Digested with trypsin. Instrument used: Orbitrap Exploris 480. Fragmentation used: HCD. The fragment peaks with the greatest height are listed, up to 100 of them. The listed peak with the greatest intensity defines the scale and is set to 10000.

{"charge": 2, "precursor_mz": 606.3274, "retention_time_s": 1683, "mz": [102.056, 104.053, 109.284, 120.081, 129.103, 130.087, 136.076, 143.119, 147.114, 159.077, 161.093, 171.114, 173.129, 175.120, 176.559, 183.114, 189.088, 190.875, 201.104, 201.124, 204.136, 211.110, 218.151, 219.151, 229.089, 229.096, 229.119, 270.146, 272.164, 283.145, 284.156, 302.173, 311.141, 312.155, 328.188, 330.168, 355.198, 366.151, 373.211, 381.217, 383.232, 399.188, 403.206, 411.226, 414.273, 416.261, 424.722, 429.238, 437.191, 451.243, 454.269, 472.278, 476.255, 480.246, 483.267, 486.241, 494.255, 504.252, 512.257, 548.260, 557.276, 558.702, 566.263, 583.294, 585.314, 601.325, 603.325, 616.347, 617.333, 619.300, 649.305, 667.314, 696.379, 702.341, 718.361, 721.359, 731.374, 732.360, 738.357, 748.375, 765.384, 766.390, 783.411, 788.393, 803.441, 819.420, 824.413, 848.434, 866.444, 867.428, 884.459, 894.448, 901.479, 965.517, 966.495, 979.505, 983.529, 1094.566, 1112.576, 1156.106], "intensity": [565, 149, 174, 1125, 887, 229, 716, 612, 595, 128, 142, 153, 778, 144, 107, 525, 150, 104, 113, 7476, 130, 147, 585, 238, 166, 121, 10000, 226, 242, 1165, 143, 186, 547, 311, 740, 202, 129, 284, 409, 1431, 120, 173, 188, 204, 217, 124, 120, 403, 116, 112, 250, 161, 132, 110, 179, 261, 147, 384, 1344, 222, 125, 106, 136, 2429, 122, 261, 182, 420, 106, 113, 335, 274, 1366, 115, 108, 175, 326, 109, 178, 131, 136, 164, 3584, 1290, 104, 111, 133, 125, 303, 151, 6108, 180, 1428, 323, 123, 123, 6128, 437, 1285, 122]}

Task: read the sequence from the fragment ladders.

For precursor m/z 606.3274 and charge 2+: neutral mass 1210.640 Da.

In the y series, reading runs from the C-terminus and begins at water plus a proton (19.018):
y1 147.114: +128.096 = K
y2 218.151: +71.037 = A
y3 381.217: +163.066 = Y
y4 512.257: +131.040 = M
y5 583.294: +71.037 = A
y6 696.379: +113.085 = L/I
y7 783.411: +87.032 = S
y8 884.459: +101.048 = T
y9 983.529: +99.070 = V
y10 1112.576: +129.047 = E
What remains between the final y ion and the whole peptide (MH+)? 99.07 = V

b fragments, read from the N-terminus, starting with one proton (1.007):
b2 229.119: +228.112 = a gap, perhaps D + L/I, or E + V, or M + P
b3 328.188: +99.069 = V
b4 429.238: +101.050 = T

Peptide matched to the spectrum: VEVTSLAMYAK, computed mass 1210.627 Da. The mass differences alone cannot distinguish L from I.

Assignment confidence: 0.99
Matched peaks:
- y1 +K, 147.114
- y2 +A, 218.151
- y3 +Y, 381.217
- y4 +M, 512.257
- y5 +A, 583.294
- y6 +L, 696.379
- y7 +S, 783.411
- y8 +T, 884.459
- y9 +V, 983.529
- y10 +E, 1112.576
- b2 +VE, 229.119
- b3 +V, 328.188
- b4 +T, 429.238
- y1-H2O, 129.103
- y1-NH3, 130.087
- y5-NH3, 566.263
- y7-NH3, 766.390
- y8-H2O, 866.444
- y8-NH3, 867.428
- y9-H2O, 965.517
- y9-NH3, 966.495
- y9-H2O²⁺, 483.267
- y10-H2O, 1094.566
- b2-H2O, 211.110
- b4-H2O, 411.226
- a2, 201.124
- int(TS-CO), 161.093
- int(TS), 189.088
- int(SLA), 272.164
- int(TSL), 302.173
- int(EVT-H2O), 312.155
- int(EVT), 330.168
- int(AMY), 366.151
- int(TSLA), 373.211
- int(SLAM), 403.206
- int(AMYA), 437.191
- imm(E), 102.056
- imm(M), 104.053
- imm(Y), 136.076
Likely also present: FYLGDAEAVAR, 2+, precursor 606.31. Ions: y1 175.120, b2 311.141, y6 616.347, b6 667.314, y7 731.374, y8 788.393, y9 901.479